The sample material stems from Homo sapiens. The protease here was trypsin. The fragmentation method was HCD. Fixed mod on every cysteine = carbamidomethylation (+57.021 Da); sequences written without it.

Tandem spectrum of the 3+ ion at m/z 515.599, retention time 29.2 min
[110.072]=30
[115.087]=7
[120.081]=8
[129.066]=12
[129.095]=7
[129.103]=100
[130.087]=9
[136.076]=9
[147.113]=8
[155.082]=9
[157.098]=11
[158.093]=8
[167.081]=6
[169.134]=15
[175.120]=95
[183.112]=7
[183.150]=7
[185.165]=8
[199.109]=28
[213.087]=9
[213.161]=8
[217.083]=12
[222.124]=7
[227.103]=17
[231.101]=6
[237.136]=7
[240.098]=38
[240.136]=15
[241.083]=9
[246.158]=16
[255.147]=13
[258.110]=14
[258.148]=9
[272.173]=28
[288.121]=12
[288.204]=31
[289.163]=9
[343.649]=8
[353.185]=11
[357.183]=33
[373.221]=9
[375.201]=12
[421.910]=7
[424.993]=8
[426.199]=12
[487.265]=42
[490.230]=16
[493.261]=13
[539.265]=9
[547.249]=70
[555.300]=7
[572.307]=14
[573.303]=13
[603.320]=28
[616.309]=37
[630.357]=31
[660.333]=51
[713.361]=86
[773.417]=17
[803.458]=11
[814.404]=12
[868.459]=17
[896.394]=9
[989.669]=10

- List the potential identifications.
  KMTEIQTPENTPR [near certain, 99%]

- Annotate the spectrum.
  y1-NH3 (158.09), y1 (175.12), y2-NH3 (255.15), y2 (272.17), y6^2 (357.18), y3 (373.22), y4 (487.27), b4 (490.23), b5 (603.32), y5 (616.31), y6 (713.36), y7 (814.40)